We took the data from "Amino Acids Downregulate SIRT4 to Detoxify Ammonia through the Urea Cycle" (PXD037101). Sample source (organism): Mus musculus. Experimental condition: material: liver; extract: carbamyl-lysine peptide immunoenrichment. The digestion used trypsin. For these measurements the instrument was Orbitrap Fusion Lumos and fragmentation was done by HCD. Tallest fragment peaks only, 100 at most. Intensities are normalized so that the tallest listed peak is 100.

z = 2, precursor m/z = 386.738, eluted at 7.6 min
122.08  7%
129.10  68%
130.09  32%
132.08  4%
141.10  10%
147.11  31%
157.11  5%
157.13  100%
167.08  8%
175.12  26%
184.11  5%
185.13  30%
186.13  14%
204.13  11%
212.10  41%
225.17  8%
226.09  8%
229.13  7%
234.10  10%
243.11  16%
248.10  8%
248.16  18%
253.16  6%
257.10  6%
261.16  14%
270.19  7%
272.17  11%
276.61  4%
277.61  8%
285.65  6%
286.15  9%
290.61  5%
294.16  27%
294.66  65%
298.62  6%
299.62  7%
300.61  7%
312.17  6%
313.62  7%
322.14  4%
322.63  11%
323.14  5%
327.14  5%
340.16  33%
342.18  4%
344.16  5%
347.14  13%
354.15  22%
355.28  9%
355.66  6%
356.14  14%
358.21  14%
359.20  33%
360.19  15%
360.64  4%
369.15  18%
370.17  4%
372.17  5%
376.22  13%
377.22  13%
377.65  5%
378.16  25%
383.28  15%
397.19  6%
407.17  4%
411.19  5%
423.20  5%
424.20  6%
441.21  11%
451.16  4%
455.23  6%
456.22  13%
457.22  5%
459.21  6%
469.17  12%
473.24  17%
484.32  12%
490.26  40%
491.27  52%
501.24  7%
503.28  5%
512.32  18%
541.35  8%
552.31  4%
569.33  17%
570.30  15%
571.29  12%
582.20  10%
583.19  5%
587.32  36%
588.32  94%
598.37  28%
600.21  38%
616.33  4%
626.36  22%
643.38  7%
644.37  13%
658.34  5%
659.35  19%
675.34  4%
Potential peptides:
- RILEGGK (0.90)
Intensity explained: 19%; Backbone bonds with an ion: 5 of 6; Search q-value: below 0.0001; Protein: Probable imidazolonepropionase (Amdhd1, Q9DBA8); Taxon: Mus musculus; Measured neutral mass: 771.461 Da
Fragment assignments:
147.11,y1
204.13,y2
261.16,y3
503.28,y5
270.19,b2
383.28,b3
512.32,b4
569.33,b5
626.36,b6
129.10,y1-H2O
130.09,y1-NH3
253.16,b2-NH3
552.31,b5-NH3
355.28,a3
484.32,a4
598.37,a6